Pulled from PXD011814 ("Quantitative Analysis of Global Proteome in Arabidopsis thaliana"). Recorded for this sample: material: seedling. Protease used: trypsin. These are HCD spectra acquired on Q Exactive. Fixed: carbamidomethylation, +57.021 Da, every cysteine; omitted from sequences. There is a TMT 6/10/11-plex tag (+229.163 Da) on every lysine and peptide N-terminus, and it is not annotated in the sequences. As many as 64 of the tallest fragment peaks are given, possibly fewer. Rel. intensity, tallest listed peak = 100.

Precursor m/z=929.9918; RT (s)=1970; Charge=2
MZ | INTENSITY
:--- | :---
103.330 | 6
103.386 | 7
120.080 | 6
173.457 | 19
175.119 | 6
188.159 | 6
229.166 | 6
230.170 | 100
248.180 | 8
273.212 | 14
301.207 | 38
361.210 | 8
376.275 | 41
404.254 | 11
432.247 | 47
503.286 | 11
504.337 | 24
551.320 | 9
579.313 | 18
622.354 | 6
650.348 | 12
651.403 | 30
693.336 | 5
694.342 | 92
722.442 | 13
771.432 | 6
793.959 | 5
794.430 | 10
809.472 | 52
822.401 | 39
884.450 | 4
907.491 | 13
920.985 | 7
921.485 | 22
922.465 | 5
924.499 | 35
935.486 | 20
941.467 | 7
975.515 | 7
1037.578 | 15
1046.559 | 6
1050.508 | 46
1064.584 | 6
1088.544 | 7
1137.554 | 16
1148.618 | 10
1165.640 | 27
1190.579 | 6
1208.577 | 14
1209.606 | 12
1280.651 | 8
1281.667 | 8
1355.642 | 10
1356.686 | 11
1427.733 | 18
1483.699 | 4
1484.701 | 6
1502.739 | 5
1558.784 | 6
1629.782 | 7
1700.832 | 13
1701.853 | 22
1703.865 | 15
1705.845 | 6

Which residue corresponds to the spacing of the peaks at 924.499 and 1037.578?
Peak-to-peak difference 113.079; matches leucine or isoleucine (L/I), residue mass 113.084.

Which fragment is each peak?
y1 +K	376.275
y2 +Q	504.337
y3 +F	651.403
y4 +A	722.442
y5 +S	809.472
y6 +D	924.499
y7 +I	1037.578
y8 +Q	1165.640
y9 +D	1280.651
y10 +F	1427.733
y11 +M	1558.784
b1 +A	301.207
b2 +M	432.247
b3 +F	579.313
b4 +D	694.342
b5 +Q	822.401
b6 +I	935.486
b7 +D	1050.508
b8 +S	1137.554
b9 +A	1208.577
b10 +F	1355.642
b11 +Q	1483.699
y8-NH3	1148.618
b9-H2O	1190.579
a1	273.212
a2	404.254
a3	551.320
a6	907.491
p-H2O^2	920.985
p-NH3^2	921.485
imm. F	120.080
intact tag	230.170
b11 isotope	1484.701

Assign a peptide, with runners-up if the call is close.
{"AMFDQIDSAFQK": "secure"}

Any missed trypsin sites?
None present.

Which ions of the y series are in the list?
y1, y2, y3, y4, y5, y6, y7, y8, y9, y10 and y11.